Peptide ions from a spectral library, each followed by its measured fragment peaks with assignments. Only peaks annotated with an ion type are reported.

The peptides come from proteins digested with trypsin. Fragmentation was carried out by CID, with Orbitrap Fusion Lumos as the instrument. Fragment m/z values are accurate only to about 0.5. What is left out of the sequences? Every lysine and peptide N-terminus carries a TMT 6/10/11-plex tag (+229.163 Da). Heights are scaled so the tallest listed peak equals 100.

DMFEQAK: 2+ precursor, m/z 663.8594
376.22 <27> [y1]
575.39 <33> [y3]
623.29 <77> [b3]
654.99 <100> [prec-H2O(2+)]
704.56 <32> [y4]
851.49 <37> [y5]
880.49 <23> [b5]
951.43 <21> [b6]
982.54 <31> [y6]
Confidence in the match: secure

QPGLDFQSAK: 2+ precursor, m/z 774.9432
330.28 <12> [a1]
358.30 <44> [b1]
376.33 <9> [y1]
447.43 <6> [y2]
534.43 <11> [y3]
596.39 <36> [y9(2+)]
625.37 <5> [b4]
740.34 <40> [b5]
741.46 <4> [b5 isotope]
765.80 <17> [prec-H2O(2+)]
809.46 <44> [y5]
924.49 <6> [y6]
1015.43 <5> [b7]
1173.66 <9> [b9]
1191.88 <100> [y9]
Confidence in the match: secure

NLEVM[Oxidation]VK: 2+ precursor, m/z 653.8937
586.36 <3> [b3]
621.95 <100> [y3]
622.90 <5> [y3 isotope]
644.99 <5> [prec-H2O(2+)]
Confidence in the match: secure

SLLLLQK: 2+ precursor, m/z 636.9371
317.30 <21> [b1]
376.41 <50> [y1]
430.36 <26> [b2]
504.41 <49> [y2]
543.40 <60> [b3]
617.35 <62> [y3]
628.05 <100> [prec-H2O(2+)]
656.49 <47> [b4]
730.45 <52> [y4]
769.44 <25> [b5]
843.56 <32> [y5]
880.50 <11> [b6-NH3]
897.60 <33> [b6]
956.75 <17> [y6]
Confidence in the match: secure